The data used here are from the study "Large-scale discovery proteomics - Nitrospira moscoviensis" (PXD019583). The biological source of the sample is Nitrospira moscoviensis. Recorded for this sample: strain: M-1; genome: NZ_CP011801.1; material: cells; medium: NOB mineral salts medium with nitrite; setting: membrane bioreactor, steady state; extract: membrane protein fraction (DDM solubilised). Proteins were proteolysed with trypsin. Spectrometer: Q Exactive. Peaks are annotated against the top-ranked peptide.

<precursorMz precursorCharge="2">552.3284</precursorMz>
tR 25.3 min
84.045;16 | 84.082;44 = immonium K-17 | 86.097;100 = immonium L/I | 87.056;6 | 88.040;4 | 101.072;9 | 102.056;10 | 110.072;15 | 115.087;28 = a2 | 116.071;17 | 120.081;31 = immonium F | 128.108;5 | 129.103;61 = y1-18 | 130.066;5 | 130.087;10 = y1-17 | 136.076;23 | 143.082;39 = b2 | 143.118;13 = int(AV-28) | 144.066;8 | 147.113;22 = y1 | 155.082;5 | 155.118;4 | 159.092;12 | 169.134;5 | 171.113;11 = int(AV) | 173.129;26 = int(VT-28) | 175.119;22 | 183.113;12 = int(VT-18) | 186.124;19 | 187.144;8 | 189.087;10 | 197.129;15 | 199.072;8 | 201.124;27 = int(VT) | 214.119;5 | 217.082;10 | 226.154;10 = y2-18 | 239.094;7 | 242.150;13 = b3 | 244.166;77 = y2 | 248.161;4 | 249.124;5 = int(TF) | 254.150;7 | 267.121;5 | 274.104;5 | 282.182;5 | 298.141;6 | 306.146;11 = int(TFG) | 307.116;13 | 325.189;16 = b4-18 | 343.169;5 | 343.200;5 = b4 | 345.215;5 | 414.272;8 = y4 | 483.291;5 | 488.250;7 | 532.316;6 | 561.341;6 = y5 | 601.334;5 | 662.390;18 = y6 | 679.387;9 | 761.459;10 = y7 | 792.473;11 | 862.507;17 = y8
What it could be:
1. AAVTVTFGLPK (prob. 99%)
PTMs: none; Theoretical neutral mass: 1102.6386 Da; Error: +3.3 ppm; Share of listed intensity explained: 64%; Bond coverage: 8 of 10; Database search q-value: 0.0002; Organism: Nitrospira moscoviensis